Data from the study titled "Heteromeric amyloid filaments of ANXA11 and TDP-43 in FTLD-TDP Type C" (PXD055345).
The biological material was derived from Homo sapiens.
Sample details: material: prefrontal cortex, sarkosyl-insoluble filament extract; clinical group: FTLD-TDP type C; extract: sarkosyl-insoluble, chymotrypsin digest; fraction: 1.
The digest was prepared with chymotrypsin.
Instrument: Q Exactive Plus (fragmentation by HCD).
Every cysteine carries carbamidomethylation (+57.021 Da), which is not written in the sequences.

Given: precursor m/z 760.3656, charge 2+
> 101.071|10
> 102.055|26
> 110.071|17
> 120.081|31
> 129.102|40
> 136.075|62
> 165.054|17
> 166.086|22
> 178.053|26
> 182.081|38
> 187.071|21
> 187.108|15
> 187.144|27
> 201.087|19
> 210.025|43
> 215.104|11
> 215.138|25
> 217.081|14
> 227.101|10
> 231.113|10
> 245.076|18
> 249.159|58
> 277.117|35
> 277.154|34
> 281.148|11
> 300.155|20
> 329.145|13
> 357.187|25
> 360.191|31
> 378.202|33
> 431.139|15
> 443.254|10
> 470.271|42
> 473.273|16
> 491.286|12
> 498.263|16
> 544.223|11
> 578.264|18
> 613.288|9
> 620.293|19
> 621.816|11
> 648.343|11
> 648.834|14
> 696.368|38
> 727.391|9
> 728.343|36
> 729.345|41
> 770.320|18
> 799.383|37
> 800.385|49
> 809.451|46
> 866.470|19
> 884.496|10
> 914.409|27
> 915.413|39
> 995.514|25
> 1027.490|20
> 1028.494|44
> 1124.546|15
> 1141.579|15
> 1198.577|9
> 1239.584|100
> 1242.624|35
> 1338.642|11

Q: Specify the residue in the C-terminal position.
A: That is tyrosine (Y).

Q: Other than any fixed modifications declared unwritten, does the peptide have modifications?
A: No, there is none to report.

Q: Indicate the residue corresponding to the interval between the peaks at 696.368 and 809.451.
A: Gap of 113.083 observed, consistent with residue mass 113.084 for leucine or isoleucine (L/I).

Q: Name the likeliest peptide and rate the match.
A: AERIPELGEEDVY [firm]

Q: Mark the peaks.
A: 102.06 Imm-E | 136.08 Imm-Y | 182.08 y1 | 201.09 b2 | 281.15 y2 | 300.16 int ELG | 357.19 b3 | 431.14 int GEED | 470.27 b4 | 498.26 b9 2+ | 620.29 b11 2+ | 696.37 b6 | 809.45 b7 | 866.47 b8 | 995.51 b9 | 1124.55 b10 | 1239.58 b11 | 1338.64 b12

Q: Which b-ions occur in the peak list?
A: b2, b3, b4, b6, b7, b8, b9, b10, b11 and b12.

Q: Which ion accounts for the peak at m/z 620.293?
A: The ion b11 2+ accounts for m/z 620.293: the first 11 residues (AERIPELGEED), charge 2+.

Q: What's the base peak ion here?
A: The signal at m/z 1239.584 is annotated b11: the first 11 residues (AERIPELGEED), charge 1+.